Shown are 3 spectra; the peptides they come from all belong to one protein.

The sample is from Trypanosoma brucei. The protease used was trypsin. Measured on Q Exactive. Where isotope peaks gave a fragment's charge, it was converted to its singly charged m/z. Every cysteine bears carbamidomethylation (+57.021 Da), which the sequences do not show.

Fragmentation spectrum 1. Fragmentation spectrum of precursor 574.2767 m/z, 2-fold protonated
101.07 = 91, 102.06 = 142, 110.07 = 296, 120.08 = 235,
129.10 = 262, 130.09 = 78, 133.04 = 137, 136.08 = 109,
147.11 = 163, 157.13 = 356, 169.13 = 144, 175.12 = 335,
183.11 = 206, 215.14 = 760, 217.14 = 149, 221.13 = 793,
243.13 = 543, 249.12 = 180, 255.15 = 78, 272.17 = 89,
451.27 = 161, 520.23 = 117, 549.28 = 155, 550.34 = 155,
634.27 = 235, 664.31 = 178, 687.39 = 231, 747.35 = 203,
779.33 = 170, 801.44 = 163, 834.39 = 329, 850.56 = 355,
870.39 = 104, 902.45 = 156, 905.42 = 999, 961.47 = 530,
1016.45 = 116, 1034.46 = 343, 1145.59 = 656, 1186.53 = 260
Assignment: IEASLNDEEK
How sure: firm
Interpreted peaks:
ion	m/z
y1	147.11
y4	520.23
y5	634.27
y6	747.35
y7	834.39
y8	905.42
y9	1034.46
b2	243.13
y1-18	129.10
y1-17	130.09
y9-18	1016.45
a2	215.14
immonium E	102.06

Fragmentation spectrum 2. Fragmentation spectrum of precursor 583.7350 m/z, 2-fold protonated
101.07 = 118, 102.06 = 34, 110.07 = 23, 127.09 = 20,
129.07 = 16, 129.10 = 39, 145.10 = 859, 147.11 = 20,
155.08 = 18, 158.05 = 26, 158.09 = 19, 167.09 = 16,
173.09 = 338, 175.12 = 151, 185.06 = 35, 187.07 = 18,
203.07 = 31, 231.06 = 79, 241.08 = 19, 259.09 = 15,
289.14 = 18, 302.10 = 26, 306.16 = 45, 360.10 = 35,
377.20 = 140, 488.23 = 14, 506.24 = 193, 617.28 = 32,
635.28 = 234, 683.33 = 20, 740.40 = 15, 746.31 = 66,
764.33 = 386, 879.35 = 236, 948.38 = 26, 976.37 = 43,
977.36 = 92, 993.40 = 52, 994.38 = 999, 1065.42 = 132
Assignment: TAN(+0.98)DEEEAMR
How sure: firm
Interpreted peaks:
ion	m/z
y1	175.12
y2	306.16
y3	377.20
y4	506.24
y5	635.28
y6	764.33
y7	879.35
y8	994.38
y9	1065.42
b2	173.09
y1-17	158.09
y2-17	289.14
y4-18	488.23
y5-18	617.28
y6-18	746.31
y8-18	976.37
y8-17	977.36
b2-18	155.08
a2	145.10
int AN(+0.98)	187.07
int N(+0.98)D-28	203.07
int N(+0.98)D	231.06
int EE-18	241.08
int EE	259.09
int AN(+0.98)D	302.10
int N(+0.98)DE	360.10
immonium E	102.06

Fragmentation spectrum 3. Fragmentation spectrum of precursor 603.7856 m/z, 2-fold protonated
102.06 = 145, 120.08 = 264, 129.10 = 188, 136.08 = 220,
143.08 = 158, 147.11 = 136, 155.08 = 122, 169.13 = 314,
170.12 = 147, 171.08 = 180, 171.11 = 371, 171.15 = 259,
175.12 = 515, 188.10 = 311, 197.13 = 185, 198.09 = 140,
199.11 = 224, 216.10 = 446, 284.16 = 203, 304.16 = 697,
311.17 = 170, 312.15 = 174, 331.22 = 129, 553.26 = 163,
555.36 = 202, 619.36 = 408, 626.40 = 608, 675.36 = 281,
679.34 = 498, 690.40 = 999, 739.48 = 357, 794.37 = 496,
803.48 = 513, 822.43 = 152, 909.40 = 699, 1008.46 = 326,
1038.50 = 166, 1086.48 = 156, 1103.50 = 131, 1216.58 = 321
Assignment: TPVDN(+0.98)FIDER
How sure: firm
Interpreted peaks:
ion	m/z
y1	175.12
y2	304.16
y5	679.34
y6	794.37
y7	909.40
y8	1008.46
y9^2+	553.26
b2	199.11
a2	171.11
int PVD	312.15
immonium E	102.06
immonium F	120.08

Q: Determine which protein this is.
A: Cilia- and flagella-associated protein 36 (Tb10.70.1130, Q38B23).

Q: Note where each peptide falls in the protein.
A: TPVDNFIDER (21-30), TANDEEEAMR (137-146), IEASLNDEEK (149-158).

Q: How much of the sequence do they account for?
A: They cover 7% of the protein, 30 of its 433 residues.